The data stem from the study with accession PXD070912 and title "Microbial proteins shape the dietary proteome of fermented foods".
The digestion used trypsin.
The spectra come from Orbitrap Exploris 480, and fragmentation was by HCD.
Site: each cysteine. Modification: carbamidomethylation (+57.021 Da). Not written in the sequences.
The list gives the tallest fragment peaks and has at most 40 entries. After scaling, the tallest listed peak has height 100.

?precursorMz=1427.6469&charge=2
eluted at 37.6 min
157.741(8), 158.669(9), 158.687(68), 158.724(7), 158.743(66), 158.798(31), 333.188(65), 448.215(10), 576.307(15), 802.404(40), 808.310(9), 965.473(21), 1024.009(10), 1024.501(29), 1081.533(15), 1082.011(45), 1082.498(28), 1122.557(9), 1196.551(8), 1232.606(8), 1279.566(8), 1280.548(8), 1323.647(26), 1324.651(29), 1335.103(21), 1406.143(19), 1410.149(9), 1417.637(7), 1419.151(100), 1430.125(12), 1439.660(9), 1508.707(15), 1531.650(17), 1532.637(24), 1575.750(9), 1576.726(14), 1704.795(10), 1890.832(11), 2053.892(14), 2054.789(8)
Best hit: SVGGYNDDTNKQHDTTGVYPEKDTGR (0.90)
Modifications: none | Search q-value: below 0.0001 | Order not shown by the fragments: S1-D8, T9-Q12, H13-D14, T15-V18, P20-E21, T24-R26
Assignments:
m/z 333.19: y3
m/z 448.22: y4
m/z 576.31: y5
m/z 802.40: y7
m/z 808.31: b8
m/z 965.47: y8
m/z 1024.01: y18^2
m/z 1279.57: b12
m/z 1323.65: y12
m/z 1324.65: y12 isotope
m/z 1419.15: parent-17^2
m/z 1531.65: b14
m/z 1575.75: y14